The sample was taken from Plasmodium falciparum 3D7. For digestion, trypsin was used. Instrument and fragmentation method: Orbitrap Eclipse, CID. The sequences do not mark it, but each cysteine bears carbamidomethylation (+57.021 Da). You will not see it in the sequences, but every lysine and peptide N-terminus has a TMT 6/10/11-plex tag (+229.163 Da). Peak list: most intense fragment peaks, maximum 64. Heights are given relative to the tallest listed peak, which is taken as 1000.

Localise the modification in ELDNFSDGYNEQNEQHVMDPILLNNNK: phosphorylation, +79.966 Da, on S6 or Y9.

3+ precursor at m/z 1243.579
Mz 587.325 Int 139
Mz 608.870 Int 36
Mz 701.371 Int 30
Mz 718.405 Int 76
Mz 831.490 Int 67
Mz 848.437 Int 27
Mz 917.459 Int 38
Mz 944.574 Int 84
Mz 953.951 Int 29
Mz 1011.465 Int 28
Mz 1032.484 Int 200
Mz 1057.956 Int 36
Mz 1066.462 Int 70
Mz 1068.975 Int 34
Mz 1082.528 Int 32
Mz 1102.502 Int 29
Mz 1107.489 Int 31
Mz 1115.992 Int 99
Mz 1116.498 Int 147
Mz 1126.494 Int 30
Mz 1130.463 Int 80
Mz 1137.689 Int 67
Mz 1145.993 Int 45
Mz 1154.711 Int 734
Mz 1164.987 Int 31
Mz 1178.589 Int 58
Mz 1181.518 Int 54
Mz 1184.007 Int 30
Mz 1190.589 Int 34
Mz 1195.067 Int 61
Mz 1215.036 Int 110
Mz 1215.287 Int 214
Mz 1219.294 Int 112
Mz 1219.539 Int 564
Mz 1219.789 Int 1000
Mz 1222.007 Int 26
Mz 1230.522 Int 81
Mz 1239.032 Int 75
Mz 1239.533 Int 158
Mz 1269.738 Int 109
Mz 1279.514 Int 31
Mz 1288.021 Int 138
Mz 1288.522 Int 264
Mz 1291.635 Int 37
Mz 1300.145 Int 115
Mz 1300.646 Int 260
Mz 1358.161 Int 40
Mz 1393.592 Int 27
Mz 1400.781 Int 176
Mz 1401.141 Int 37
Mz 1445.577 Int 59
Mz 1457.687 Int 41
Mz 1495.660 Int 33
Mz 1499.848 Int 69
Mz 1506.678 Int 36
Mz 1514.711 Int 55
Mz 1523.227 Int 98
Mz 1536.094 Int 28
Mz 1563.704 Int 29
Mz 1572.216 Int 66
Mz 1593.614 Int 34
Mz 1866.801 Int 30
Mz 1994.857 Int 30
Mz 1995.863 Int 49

The modification is located at S6, i.e. ELDNFS(+79.97)DGYNEQNEQHVMDPILLNNNK. What is seen for b7 at 1130.463 and y20 2+ at 1300.145 fits S6 and does not fit Y9.

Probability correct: 0.99
Assignments: y8 = 1154.711, b19 2+ M+1 = 1288.522, y20 2+ M+1 = 1300.646, b7-H3PO4 = 1032.484, y10 = 1400.781, b19-H3PO4 2+ M+1 = 1239.533, b17-H3PO4 2+ M+1 = 1116.498, b3 = 587.325, b19 2+ = 1288.021, y20 2+ = 1300.145, y9 = 1269.738, b17-H3PO4 2+ = 1115.992, y6 = 944.574, b7 = 1130.463, y4 = 718.405, b19-H3PO4 2+ = 1239.032, b16-H3PO4 2+ = 1066.462, y11 = 1499.848, y5 = 831.490, y8-NH3 = 1137.689, b18-H3PO4 2+ = 1181.518, b15-H3PO4 M+1 = 1995.863, b6-H3PO4 = 917.459, y20-NH3 2+ = 1291.635, b11-H3PO4 = 1495.660, b19-NH3 2+ = 1279.514, b17 2+ = 1164.987, b15-H3PO4 = 1994.857, b14-H3PO4 = 1866.801, b4 = 701.371, b5 = 848.437